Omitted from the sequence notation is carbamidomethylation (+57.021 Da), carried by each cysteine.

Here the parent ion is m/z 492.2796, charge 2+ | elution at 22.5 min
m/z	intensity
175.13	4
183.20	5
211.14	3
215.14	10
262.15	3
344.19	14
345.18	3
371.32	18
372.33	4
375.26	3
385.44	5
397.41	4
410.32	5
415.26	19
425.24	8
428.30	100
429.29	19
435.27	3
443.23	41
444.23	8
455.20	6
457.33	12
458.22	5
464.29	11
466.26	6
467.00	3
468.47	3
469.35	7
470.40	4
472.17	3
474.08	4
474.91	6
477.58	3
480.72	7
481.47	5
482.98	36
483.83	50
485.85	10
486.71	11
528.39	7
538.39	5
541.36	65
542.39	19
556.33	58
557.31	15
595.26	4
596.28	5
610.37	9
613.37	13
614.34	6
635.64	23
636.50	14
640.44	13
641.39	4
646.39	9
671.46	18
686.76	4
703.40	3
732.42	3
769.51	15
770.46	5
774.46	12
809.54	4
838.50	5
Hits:
* VDEVIGPVR (very strong)
Formula: C43H74N12O14
Calculated monoisotopic mass: 982.5447 Da
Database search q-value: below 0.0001
Taxon: Eubacterium limosum
Residues the ladder does not order: V1-D2, P7-V8
Interpreted peaks:
175.13  y1
215.14  b2
344.19  b3
371.32  y3
372.33  y3 iso1
410.32  y4-H2O
415.26  a4
425.24  b4-H2O
428.30  y4
429.29  y4 iso1
443.23  b4
444.23  b4 iso1
482.98  p-H2O^2
538.39  b5-H2O
541.36  y5
542.39  y5 iso1
556.33  b5
557.31  b5 iso1
595.26  b6-H2O
613.37  b6
614.34  b6 iso1
640.44  y6
641.39  y6 iso1
769.51  y7
770.46  y7 iso1
809.54  b8

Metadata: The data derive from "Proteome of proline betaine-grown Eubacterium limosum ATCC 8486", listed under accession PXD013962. The sample material stems from Eubacterium limosum. Sample conditions: strain: ATCC 8486; material: cells; medium: defined medium with 50 mM proline betaine; treatment: growth substrate proline betaine. Proteolysis was carried out with trypsin. Acquisition was done on Orbitrap Fusion. Fragment tolerance: 0.5 m/z.